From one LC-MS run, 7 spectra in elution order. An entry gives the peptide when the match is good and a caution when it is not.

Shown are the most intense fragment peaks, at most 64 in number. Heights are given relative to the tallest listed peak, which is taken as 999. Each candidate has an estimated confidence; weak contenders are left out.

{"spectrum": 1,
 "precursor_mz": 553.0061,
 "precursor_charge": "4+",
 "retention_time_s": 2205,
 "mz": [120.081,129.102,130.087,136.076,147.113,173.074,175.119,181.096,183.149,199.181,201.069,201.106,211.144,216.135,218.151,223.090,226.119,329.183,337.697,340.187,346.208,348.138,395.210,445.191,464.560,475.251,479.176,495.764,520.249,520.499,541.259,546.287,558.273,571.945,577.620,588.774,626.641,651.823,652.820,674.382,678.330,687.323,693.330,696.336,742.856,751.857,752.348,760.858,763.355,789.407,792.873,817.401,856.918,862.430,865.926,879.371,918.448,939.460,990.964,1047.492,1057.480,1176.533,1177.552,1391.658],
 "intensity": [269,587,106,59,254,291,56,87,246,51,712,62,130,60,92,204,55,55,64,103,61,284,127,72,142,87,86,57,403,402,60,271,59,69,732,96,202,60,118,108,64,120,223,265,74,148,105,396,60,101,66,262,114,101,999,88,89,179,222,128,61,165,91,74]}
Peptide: MPCFPIESKEEEDKAEQAK, probability 99%
Modified residues: none
Intensity explained: 88%
Protein's organism: Mus musculus
Order not fixed by the main ion series: none
Annotation: y1 (147.113), y2 (218.151), y3 (346.208), y4 (475.251), y5 (546.287), y6 (674.382), y6^2 (337.697), y7 (789.407), y7^2 (395.210), y8 (918.448), y9 (1047.492), y10 (1176.533), y10^2 (588.774), y11^2 (652.820), y12 (1391.658), y12^2 (696.336), y12^3 (464.560), y13^2 (760.858), y14^2 (817.401), y15^2 (865.926), y15^3 (577.620), y16^2 (939.460), y16^3 (626.641), y17^2 (990.964), y18^3 (693.330), y18^4 (520.249), b4 (479.176), y1-H2O (129.102), y1-NH3 (130.087), y3-NH3 (329.183), y12-H2O^2 (687.323), y13-H2O^2 (751.857), y13-NH3^2 (752.348), y15-H2O^2 (856.918), a2 (201.106), internal PC-CO (173.074), internal PI-CO (183.149), internal PC (201.069), internal PI (211.144), internal SK (216.135), internal PIE (340.187), internal PCF (348.138), internal PCFP (445.191), internal PCFPI (558.273), imm(F) (120.081), y18^4 M+1 (520.499)

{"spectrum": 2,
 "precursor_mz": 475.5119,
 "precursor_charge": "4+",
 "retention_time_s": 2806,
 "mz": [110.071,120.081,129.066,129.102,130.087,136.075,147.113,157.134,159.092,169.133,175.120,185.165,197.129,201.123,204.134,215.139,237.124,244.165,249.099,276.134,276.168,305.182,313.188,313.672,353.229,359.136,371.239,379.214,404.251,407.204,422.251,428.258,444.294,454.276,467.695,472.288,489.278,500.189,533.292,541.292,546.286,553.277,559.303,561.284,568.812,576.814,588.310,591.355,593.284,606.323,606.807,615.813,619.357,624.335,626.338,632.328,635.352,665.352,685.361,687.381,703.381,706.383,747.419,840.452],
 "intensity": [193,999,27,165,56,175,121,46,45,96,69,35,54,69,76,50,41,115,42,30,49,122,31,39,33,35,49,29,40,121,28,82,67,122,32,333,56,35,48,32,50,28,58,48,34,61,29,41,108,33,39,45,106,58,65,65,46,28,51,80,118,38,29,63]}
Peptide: RLTTFQALQHPW(+15.99)VTGK, probability 70%
Annotation: y1 (147.113), y2 (204.134), y3 (305.182), y4 (404.251), y5 (606.323), y6 (703.381), y7 (840.452), y9^2 (541.292), y10^2 (576.814), b3 (371.239), b4 (472.288), b5 (619.357), b6 (747.419), y1-H2O (129.102), y1-NH3 (130.087), y5-H2O (588.310), y6-H2O (685.361), y11-NH3^2 (632.328), b3-H2O (353.229), b4-H2O (454.276), a4 (444.294), internal LT-H2O (197.129), internal VT (201.123), internal LT (215.139), internal FQ (276.134), internal QAL (313.188), imm(H) (110.071), imm(F) (120.081), imm(W) (159.092)

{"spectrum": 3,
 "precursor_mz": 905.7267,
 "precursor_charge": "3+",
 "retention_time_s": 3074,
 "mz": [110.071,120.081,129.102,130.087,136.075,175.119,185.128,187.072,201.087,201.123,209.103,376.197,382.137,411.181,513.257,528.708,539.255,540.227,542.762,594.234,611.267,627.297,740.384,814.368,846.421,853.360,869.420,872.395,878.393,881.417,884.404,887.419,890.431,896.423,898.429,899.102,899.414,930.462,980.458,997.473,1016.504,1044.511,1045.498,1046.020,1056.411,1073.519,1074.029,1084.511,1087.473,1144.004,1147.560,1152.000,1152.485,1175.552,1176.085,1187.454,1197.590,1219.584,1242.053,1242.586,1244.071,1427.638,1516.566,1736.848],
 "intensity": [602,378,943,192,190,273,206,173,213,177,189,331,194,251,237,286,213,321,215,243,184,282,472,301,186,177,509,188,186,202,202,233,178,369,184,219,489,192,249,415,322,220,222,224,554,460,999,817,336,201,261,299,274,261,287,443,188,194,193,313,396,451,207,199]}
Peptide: AMAHEASENDMVDDISQELNHNSR selected as M+2, probability 99%
Modified residues: none
Intensity explained: 46%
Order not fixed by the main ion series: A1-H4, S7-D10, N22-S23
Annotation: y1 (175.119), y3 (376.197), y4 (513.257), y5 (627.297), y6 (740.384), y7 (869.420), y8 (997.473), y9 (1084.511), y9^2 (542.762), y10 (1197.590), y12 (1427.638), y19^2 (1087.473), y20^2 (1152.000), b4 (411.181), b5 (540.227), b6 (611.267), b10 (1056.411), b10^2 (528.708), b11 (1187.454), b11^2 (594.234), b14 (1516.566), y8-NH3 (980.458), y15-NH3^2 (878.393), internal EA (201.087), internal IS (201.123), internal AH (209.103), imm(H) (110.071)

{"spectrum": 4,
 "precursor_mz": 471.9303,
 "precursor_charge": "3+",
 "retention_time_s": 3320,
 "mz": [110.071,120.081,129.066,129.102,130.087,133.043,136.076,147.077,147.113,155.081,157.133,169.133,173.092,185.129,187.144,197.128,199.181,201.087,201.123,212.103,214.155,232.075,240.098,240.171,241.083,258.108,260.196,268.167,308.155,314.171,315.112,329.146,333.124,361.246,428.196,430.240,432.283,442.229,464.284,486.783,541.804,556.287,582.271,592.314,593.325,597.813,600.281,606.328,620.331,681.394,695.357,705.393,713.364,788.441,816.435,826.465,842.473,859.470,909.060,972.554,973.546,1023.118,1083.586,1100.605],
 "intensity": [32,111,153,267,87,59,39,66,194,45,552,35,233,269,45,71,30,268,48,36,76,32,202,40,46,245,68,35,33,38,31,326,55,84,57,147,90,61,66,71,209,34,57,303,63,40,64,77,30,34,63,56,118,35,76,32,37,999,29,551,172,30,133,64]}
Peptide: LAEQIAT(-18.01)LC(+57.02)ATLK, probability 90%
Modified residues: dehydration on T7 and carbamidomethylation on C9
Intensity explained: 78%
Protein's organism: Homo sapiens
Order not fixed by the main ion series: L1-A2
Annotation: y1 (147.113), y2 (260.196), y3 (361.246), y4 (432.283), y5 (592.314), y6 (705.393), y7 (788.441), y8 (859.470), y8^2 (430.240), y9 (972.554), y9^2 (486.783), y10 (1100.605), b2 (185.129), b3 (314.171), b4 (442.229), y1-H2O (129.102), y1-NH3 (130.087), y10-NH3 (1083.586), y10-H2O^2 (541.804), y11-H2O^2 (606.328), a2 (157.133), internal AT(-18.01) (155.081), internal T(-18.01)L-CO (169.133), internal AT (173.092), internal T(-18.01)L (197.128), internal AE (201.087), internal C(+57.02)A (232.075), internal EQ-H2O (240.098), internal EQ (258.108), internal IAT(-18.01) (268.167), internal C(+57.02)AT-H2O (315.112), internal AEQ (329.146), internal C(+57.02)AT (333.124), internal AT(-18.01)LC(+57.02) (428.196), imm(C(cam)) (133.043)

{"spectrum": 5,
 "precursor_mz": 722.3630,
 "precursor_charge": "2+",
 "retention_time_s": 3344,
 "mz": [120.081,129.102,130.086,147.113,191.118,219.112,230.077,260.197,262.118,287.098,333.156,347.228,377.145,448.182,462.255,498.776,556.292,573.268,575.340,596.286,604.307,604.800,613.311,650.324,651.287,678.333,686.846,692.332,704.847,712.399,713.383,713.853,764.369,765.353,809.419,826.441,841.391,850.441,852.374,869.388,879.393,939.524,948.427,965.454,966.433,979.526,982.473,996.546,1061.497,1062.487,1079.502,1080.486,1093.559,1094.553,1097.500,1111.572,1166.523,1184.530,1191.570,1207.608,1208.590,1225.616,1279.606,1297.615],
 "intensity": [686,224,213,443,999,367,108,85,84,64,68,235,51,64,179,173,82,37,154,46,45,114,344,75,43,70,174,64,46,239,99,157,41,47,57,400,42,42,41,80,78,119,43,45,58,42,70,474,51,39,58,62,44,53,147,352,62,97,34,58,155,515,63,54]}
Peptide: AFNDGLNHLDSLK, probability 99%
Modified residues: none
Intensity explained: 89%
Order not fixed by the main ion series: none
Annotation: y1 (147.113), y2 (260.197), y3 (347.228), y4 (462.255), y5 (575.340), y6 (712.399), y7 (826.441), y8 (939.524), y9 (996.546), y9^2 (498.776), y10 (1111.572), y10^2 (556.292), y11 (1225.616), y11^2 (613.311), y12^2 (686.846), b2 (219.112), b3 (333.156), b4 (448.182), b8 (869.388), b9 (982.473), b10 (1097.500), b11 (1184.530), b12 (1297.615), y1-H2O (129.102), y1-NH3 (130.086), y7-NH3 (809.419), y9-NH3 (979.526), y10-H2O (1093.559), y10-NH3 (1094.553), y11-H2O (1207.608), y11-NH3 (1208.590), y11-H2O^2 (604.307), y11-NH3^2 (604.800), y12-NH3^2 (678.333), b9-NH3 (965.454), b11-H2O (1166.523), b12-H2O (1279.606), a2 (191.118), a8 (841.391), precursor-NH3^2 (713.853), internal ND (230.077), internal FN (262.118), internal NDG (287.098), internal FND (377.145), imm(F) (120.081)

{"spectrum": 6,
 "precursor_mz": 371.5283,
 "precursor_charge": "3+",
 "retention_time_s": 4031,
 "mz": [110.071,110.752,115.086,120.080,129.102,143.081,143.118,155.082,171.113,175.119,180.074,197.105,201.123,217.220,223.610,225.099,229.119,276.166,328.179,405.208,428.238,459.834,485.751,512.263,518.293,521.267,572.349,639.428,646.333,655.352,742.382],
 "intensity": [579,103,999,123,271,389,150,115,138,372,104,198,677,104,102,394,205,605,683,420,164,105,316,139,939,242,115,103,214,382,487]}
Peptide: AADLSHIETR, probability 99%
Modified residues: none
Intensity explained: 82%
Protein's organism: Mus musculus
Order not fixed by the main ion series: none
Annotation: y1 (175.119), y2 (276.166), y3 (405.208), y4 (518.293), y5 (655.352), y5^2 (328.179), y6 (742.382), y7^2 (428.238), y8^2 (485.751), y9^2 (521.267), b2 (143.081), y9-H2O^2 (512.263), a2 (115.086), internal SH-CO (197.105), internal LS (201.123), internal SH (225.099), internal DL (229.119), imm(H) (110.071)

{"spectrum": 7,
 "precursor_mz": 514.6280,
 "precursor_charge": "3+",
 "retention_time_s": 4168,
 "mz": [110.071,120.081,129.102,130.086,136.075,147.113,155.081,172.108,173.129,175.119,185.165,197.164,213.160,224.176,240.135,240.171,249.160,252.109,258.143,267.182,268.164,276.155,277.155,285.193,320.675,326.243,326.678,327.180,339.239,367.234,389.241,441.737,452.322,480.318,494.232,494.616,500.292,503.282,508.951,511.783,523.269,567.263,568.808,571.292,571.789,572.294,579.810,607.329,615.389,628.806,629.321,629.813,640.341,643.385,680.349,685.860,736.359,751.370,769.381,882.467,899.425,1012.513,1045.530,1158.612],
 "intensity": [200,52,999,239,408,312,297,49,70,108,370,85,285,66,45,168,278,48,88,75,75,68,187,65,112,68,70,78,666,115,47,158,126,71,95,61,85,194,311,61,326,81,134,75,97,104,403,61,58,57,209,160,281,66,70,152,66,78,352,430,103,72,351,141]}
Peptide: (+43.01)-KLVLYLEHNLEK, probability 90%
Modified residues: carbamylation on the N-terminus
Intensity explained: 73%
Protein's organism: Mus musculus
Order not fixed by the main ion series: none
Annotation: y1 (147.113), y2 (276.155), y3 (389.241), y4 (503.282), y5 (640.341), y5^2 (320.675), y6 (769.381), y7 (882.467), y7^2 (441.737), y8 (1045.530), y8^2 (523.269), y9 (1158.612), y9^2 (579.810), b1 (172.108), b2 (285.193), y1-H2O (129.102), y1-NH3 (130.086), y2-H2O (258.143), y6-H2O (751.370), y9-NH3^2 (571.292), b2-H2O (267.182), b2-NH3 (268.164), b3-NH3 (367.234), b4-NH3 (480.318), b4-H2O^2 (240.171), b5-NH3 (643.385), b8-NH3^2 (511.783), b9-NH3^2 (568.808), precursor-NH3^3 (508.951), internal LV-CO (185.165), internal LV (213.160), internal LY-CO (249.160), internal HN (252.109), internal LY (277.155), internal LVL (326.243), internal LEHN (494.232), imm(H) (110.071), imm(Y) (136.075), y9-NH3^2 M+1 (571.789), y9-NH3^2 M+2 (572.294)

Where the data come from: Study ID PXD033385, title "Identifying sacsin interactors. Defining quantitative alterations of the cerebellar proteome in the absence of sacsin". The study's record names Homo sapiens and Mus musculus. Proteins were cut into peptides with trypsin. Fragmentation was done with HCD.